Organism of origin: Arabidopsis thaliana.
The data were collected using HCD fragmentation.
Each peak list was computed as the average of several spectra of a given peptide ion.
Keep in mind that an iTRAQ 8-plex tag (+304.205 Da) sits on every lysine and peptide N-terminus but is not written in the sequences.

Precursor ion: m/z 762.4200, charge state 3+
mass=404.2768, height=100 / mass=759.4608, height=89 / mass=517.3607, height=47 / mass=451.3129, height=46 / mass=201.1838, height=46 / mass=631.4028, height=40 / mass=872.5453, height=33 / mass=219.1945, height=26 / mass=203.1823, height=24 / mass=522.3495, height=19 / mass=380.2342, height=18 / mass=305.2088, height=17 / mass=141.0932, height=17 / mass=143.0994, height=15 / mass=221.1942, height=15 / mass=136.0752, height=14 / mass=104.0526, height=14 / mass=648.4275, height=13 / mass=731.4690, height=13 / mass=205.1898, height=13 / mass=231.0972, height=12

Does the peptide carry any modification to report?
None to report.

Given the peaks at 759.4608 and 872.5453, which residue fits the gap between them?
Taking the difference yields 113.0845, in agreement with leucine or isoleucine (L/I), residue mass 113.0841.

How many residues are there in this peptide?
Length: 15 residues.

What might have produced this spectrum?
VLNQLLTEMDGMNAK
P(correct): 99%

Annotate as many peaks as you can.
imm M = 104.05, internal TE = 231.10, intact tag = 305.21, b1 = 404.28, y1 = 451.31, b2 = 517.36, y2 = 522.35, b3 = 631.40, a4 = 731.47, b4 = 759.46, b5 = 872.55

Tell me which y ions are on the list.
y1 and y2.

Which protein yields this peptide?
Cell division control protein 48 homolog A (CDC48A, P54609), residues 604 to 618; it is shared, with other genes numbering 2.

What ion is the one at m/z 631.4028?
m/z 631.4028 is assigned as b3, that is, the first 3 residues (VLN), charge 1+.